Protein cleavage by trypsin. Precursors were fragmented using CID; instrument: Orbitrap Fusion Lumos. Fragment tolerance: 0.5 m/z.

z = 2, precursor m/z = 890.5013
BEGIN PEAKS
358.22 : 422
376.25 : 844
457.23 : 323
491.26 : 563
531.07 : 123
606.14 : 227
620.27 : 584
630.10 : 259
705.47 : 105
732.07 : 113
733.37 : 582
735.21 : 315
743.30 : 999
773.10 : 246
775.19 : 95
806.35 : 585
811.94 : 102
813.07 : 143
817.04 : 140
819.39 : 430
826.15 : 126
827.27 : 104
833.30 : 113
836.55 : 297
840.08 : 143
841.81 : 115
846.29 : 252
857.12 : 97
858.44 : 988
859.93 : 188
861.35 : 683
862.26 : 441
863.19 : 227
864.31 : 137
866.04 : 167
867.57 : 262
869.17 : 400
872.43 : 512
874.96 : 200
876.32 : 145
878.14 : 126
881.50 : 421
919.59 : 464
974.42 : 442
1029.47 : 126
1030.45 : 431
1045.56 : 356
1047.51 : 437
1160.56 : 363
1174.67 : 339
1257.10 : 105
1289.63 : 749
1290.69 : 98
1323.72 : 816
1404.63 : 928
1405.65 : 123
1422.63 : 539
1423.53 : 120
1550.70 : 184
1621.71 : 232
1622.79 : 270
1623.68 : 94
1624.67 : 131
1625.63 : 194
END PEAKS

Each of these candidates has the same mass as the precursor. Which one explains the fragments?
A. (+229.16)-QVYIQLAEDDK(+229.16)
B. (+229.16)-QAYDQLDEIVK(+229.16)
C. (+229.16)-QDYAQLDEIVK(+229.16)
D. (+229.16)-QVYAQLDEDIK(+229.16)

A. The number of matched b and y ions is 20 for A, 4 for B, 4 for C and 11 for D.

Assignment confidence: 0.99
Matched peaks: 358.22 is b1+, 376.25 is y1+, 457.23 is b2+, 491.26 is y2+, 606.14 is y3+, 620.27 is b3+, 705.47 is a4+, 733.37 is b4+, 735.21 is y4+, 806.35 is y5+, 861.35 is b5+, 862.26 is b5+ iso1, 881.50 is p-H2O++, 919.59 is y6+, 974.42 is b6+, 1029.47 is y7-H2O+, 1045.56 is b7+, 1047.51 is y7+, 1160.56 is y8+, 1174.67 is b8+, 1289.63 is b9+, 1290.69 is b9+ iso1, 1323.72 is y9+, 1404.63 is b10+, 1422.63 is y10+, 1423.53 is y10+ iso1